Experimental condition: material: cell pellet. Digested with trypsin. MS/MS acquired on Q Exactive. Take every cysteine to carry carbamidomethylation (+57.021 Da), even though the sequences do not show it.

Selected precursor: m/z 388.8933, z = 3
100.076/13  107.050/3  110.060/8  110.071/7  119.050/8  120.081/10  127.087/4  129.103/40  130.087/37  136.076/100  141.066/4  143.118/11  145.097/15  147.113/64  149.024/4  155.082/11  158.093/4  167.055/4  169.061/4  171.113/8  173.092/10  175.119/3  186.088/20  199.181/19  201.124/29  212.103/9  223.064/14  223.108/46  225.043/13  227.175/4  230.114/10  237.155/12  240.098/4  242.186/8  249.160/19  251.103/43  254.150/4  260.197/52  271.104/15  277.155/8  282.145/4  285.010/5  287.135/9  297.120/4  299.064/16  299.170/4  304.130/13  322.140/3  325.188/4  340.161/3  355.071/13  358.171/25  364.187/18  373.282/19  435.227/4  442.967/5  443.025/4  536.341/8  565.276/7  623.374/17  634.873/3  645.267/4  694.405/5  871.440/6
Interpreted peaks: 136.08 = Y immonium, 147.11 = y1, 260.20 = y2, 223.11 = int(SY-CO), 251.10 = int(SY), 129.10 = y1-H2O, 130.09 = y1-NH3, 358.17 = b4, 186.09 = int(QG), 199.18 = int(II-CO), 373.28 = y3, 249.16 = int(YI-CO), 364.19 = int(SYI), 623.37 = y5, 145.10 = a2, 304.13 = int(ASY-H2O), 143.12 = int(GL-CO), 155.08 = b2-H2O, 230.11 = int(TQ), 173.09 = b2, 212.10 = int(TQ-H2O), 287.14 = int(TQG), 277.16 = int(YI), 242.19 = y2-H2O, 536.34 = y4, 171.11 = int(GL), 694.41 = y6, 227.18 = int(II), 158.09 = int(QG-CO), 299.17 = int(QGL), 340.16 = b4-H2O, 322.14 = int(ASY)
Candidate sequences:
#1 ATQGLASYIIK, probability 98%
Elemental formula: C53H89N13O16
Theoretical neutral mass: 1163.6550 Da
Mass error: +2.6 ppm
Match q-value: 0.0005
Precursor neutral mass: 1163.658 Da